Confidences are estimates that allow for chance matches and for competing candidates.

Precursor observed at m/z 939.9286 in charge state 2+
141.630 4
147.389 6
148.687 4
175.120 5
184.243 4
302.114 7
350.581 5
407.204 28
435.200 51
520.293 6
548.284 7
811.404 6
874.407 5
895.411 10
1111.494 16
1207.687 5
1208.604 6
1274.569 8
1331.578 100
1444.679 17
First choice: [Gln->pyro-Glu]-QSVHIGYTDFSEEEVR
Est. probability: 0.90
Formula: C82H119N21O30; Calculated mass: 1877.8432 Da; Precursor error: -0.3 ppm; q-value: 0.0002; Observed mass: 1877.843 Da; Order not shown by the fragments: Q1-H4, T8-D9, F10-V15
What each peak is: 175.120 is y1+, 407.204 is a4+, 435.200 is b4+, 520.293 is a5+, 548.284 is b5+, 895.411 is y7+, 1111.494 is y9+, 1274.569 is y10+, 1331.578 is y11+, 1444.679 is y12+

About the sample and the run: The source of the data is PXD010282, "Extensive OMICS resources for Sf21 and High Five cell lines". Species listed for the study: Spodoptera frugiperda and Trichoplusia ni. Sample conditions: strain: High Five; material: cells; extract: tryptic peptides, high pH reversed-phase prefractionated; method: MaxQuant Andromeda peak list, HCD FTMS. Proteolysis: trypsin. Charge deconvolution was applied to those fragments whose charge was readable.